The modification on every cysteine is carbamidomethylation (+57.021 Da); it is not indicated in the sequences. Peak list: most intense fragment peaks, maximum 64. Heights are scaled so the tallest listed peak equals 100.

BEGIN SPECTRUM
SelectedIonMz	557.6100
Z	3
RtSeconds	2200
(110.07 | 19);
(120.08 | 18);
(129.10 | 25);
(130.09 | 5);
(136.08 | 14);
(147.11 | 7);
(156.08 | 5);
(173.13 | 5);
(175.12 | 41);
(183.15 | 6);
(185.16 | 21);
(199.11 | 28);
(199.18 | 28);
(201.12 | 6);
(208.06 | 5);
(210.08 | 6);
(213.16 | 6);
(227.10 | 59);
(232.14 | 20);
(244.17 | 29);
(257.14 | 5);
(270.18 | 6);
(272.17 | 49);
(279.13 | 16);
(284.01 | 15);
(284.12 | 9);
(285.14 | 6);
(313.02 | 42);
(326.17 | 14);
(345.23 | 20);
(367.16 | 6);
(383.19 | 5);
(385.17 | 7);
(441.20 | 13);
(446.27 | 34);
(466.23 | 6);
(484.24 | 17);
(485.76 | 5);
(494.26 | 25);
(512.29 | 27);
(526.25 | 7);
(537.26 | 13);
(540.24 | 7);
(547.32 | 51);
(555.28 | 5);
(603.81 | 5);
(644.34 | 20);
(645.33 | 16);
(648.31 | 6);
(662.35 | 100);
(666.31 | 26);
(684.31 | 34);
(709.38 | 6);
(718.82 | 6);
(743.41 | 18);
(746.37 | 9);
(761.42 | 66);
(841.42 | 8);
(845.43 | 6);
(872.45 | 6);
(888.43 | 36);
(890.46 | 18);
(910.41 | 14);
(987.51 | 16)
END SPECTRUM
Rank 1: TGPEVAQ(deam)PEVDTTLGR (confident, 98%)
Modifications: deamidation on Q7
Calculated monoisotopic mass: 1669.8159 Da
Precursor error: -4.6 ppm
Intensity explained: 58%
Source protein: Carboxylesterase 3 (CES3, Q6UWW8)
Taxon: Homo sapiens
What each peak is: [(662.35, "y6"), (761.42, "y7"), (227.10, "int(PE)"), (547.32, "y5"), (175.12, "y1"), (684.31, "b7"), (446.27, "y4"), (199.11, "int(PE-CO)"), (666.31, "b7-H2O"), (494.26, "y9²⁺"), (232.14, "y2"), (644.34, "y6-H2O"), (345.23, "y3"), (890.46, "y8"), (743.41, "y7-H2O"), (484.24, "b5"), (987.51, "y9"), (326.17, "int(PEV)"), (910.41, "b9"), (441.20, "int(PEVD)"), (284.12, "int(GPE)"), (526.25, "int(PEVAQ(deam))"), (385.17, "b4"), (367.16, "b4-H2O"), (466.23, "b5-H2O"), (872.45, "y8-H2O"), (555.28, "b6"), (383.19, "int(GPEV)")]

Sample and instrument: Sample source (organism): Homo sapiens. Fragmented by HCD.